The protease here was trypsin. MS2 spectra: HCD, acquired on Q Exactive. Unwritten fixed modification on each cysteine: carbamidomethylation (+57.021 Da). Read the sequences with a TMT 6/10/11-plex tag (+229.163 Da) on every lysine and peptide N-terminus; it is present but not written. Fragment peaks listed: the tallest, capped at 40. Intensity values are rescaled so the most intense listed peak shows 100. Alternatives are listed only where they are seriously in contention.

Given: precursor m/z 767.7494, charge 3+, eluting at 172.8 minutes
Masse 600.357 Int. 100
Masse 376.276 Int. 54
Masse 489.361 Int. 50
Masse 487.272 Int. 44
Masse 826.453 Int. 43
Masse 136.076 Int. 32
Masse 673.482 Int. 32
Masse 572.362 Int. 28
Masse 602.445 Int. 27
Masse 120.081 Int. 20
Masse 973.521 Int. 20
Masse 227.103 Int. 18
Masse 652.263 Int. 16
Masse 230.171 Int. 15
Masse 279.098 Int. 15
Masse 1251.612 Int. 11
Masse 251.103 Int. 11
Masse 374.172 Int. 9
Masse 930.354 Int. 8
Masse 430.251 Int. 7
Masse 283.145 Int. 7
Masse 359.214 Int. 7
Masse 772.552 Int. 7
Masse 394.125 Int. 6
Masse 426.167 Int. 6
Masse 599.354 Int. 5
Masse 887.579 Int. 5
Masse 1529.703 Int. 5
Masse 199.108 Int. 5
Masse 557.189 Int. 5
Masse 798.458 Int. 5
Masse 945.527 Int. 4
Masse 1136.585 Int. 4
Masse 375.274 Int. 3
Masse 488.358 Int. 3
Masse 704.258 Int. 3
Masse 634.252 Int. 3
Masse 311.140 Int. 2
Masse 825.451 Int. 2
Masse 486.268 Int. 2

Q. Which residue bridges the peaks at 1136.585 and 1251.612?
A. A gap of 115.027 fits aspartate (D), residue mass 115.027.

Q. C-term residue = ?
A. Lysine (K)

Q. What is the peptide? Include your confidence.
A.
- EAGIPEFYDYDVALIK (confidence 0.99)

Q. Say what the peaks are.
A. {"Imm-F": 120.081, "Imm-Y": 136.076, "int. PE-CO": 199.108, "int. PE": 227.103, "intact tag": 230.171, "int. YD-CO": 251.103, "int. YD": 279.098, "int. FY-CO": 283.145, "int. FY": 311.140, "b1": 359.214, "int. PEF": 374.172, "y1": 376.276, "int. DYD": 394.125, "int. FYD": 426.167, "b2": 430.251, "b3": 487.272, "y2": 489.361, "int. YDYD": 557.189, "a4": 572.362, "b4": 600.357, "y3": 602.445, "int. PEFYD": 652.263, "y4": 673.482, "y5": 772.552, "a6": 798.458, "b6": 826.453, "y6": 887.579, "a7": 945.527, "b7": 973.521, "b8": 1136.585, "b9": 1251.612, "b11": 1529.703}

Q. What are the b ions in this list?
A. b1, b2, b3, b4, b6, b7, b8, b9 and b11.

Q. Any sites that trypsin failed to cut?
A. Zero missed sites.

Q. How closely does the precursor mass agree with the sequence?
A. The error is -3.6 ppm relative to the theoretical m/z of 767.7521.

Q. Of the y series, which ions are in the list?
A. y1, y2, y3, y4, y5 and y6.